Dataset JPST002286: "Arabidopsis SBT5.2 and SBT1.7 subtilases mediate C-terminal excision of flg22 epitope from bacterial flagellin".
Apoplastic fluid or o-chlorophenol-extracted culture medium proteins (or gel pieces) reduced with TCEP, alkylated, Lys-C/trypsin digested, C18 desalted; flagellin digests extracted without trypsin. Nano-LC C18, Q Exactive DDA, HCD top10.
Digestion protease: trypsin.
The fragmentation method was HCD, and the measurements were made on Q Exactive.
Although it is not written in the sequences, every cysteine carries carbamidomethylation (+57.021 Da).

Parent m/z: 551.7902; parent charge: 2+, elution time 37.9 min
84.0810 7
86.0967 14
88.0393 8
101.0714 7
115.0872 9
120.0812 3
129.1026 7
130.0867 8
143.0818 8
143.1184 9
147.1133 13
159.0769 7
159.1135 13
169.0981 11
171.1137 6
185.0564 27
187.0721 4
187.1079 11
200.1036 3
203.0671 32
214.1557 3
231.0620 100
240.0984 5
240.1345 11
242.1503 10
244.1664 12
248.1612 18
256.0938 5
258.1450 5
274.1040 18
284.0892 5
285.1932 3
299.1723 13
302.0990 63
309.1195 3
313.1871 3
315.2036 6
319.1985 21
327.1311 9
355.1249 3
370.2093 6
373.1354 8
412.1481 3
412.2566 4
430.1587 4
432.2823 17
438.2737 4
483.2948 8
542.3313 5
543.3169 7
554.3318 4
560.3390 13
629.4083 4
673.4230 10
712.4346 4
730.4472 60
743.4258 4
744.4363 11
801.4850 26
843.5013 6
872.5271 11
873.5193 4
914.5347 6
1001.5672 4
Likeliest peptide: DDAAGLQIATK 99%
Molecular formula: C46H79N13O18
Calculated monoisotopic mass: 1101.5666 Da
Intensity explained: 76%
Source protein: Flagellin (fliC, Q884Y7)
Residues: 43-53
Precursor neutral mass: 1101.566 Da
Assignments: imm. K-NH3 (84.0810); imm. L/I (86.0967); a1 (88.0393); imm. Q (101.0714); internal AA-CO (115.0872); y1-H2O (129.1026); y1-NH3 (130.0867); internal AA (143.0818); internal GL-CO (143.1184); y1 (147.1133); internal DA-CO (159.0769); internal GL (171.1137); internal DA (187.0721); internal AAG (200.1036); a2 (203.0671); internal LQ-CO (214.1557); b2 (231.0620); internal LQ (242.1503); y2 (248.1612); a3 (274.1040); b3-H2O (284.0892); internal GLQ (299.1723); b3 (302.0990); internal QIA (313.1871); y3 (319.1985); b4-H2O (355.1249); internal AGLQ (370.2093); b4 (373.1354); b5-H2O (412.1481); internal GLQI (412.2566); b5 (430.1587); y4 (432.2823); y5-H2O (542.3313); y5-NH3 (543.3169); y5 (560.3390); y6 (673.4230); y7-H2O (712.4346); y7 (730.4472); y8 (801.4850); y9 (872.5271)